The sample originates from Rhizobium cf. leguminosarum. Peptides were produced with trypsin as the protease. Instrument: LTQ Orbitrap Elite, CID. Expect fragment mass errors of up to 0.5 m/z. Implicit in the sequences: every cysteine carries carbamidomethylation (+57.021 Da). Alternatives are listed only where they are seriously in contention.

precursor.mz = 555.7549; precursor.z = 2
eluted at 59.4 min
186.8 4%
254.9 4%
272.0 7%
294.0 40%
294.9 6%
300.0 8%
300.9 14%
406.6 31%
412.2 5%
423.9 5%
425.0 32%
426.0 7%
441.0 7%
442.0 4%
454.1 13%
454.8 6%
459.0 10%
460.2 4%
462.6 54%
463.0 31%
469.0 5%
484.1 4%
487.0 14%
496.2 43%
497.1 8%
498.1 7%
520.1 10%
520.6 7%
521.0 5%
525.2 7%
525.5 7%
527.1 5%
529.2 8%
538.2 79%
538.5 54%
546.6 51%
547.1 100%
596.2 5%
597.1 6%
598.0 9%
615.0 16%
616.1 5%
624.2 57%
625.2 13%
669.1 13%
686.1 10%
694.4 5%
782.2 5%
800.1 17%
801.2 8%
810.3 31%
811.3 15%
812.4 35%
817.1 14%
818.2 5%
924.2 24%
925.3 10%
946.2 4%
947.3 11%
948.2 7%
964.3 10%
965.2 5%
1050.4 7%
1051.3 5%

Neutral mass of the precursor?
Neutral mass: 1109.495 Da; formula: (m/z − 1.00728) × 2.

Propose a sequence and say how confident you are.
ADNWQAMFK (high)

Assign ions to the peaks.
624.2 is y5; 462.6 is y7++; 546.6 is prec-H2O++; 496.2 is y4; 294.0 is y2; 425.0 is y3; 810.3 is y6; 924.2 is y7; 800.1 is b7-NH3; 615.0 is b5; 811.3 is y6 isotope; 487.0 is b4; 300.9 is b3; 817.1 is b7; 625.2 is y5 isotope; 669.1 is b6-NH3; 947.3 is b8-NH3; 686.1 is b6; 964.3 is b8; 520.1 is y8++; 459.0 is a4; 925.3 is y7 isotope; 598.0 is b5-NH3; 497.1 is y4 isotope; 801.2 is b7-NH3 isotope; 426.0 is y3 isotope; 948.2 is b8-NH3 isotope; 597.1 is b5-H2O; 965.2 is b8 isotope; 616.1 is b5 isotope; 469.0 is b4-H2O; 818.2 is b7 isotope; 946.2 is b8-H2O; 186.8 is b2

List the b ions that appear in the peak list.
b2, b3, b4, b5, b6, b7 and b8.